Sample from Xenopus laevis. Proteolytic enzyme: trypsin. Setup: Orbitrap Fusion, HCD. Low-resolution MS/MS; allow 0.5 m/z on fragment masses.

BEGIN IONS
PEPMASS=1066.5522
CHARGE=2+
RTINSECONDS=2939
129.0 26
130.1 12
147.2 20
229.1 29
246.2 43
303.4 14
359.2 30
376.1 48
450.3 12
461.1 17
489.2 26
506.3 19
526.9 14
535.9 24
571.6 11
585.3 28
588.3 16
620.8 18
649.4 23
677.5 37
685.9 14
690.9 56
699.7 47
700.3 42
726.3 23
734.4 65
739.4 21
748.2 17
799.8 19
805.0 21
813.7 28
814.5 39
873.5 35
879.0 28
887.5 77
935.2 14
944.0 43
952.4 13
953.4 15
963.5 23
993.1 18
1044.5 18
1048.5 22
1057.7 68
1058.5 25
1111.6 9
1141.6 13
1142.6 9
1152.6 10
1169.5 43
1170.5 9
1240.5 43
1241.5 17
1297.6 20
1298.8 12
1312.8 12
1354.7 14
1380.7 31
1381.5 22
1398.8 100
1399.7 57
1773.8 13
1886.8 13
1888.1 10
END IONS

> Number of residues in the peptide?
It has 19 residues.

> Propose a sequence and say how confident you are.
RGHVFEESQVAGTPMFIVK - 0.99

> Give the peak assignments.
y1 at 147.2, y2 at 246.2, y3 at 359.2, y4 at 506.3, y6 at 734.4, y9 at 963.5, b4 at 450.3, b6 at 726.3, b9²⁺ at 535.9, b10 at 1169.5, b10²⁺ at 585.3, b11 at 1240.5, b11²⁺ at 620.8, b12 at 1297.6, b12²⁺ at 649.4, b13 at 1398.8, b13²⁺ at 700.3, b16 at 1773.8, b16²⁺ at 887.5, b17 at 1886.8, b17²⁺ at 944.0, y2-NH3 at 229.1, y4-NH3 at 489.2, y10-H2O at 1044.5, b13-H2O at 1380.7, a10 at 1141.6, a1 or y1-H2O at 129.0, precursor-H2O²⁺ at 1057.7, b10 13C at 1170.5, b11 13C at 1241.5, b12 13C at 1298.8, b13-H2O 13C at 1381.5, b13 13C at 1399.7

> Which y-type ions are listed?
y1, y2, y3, y4, y6 and y9.

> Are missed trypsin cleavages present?
No cut occurred after R1, so the count is 1.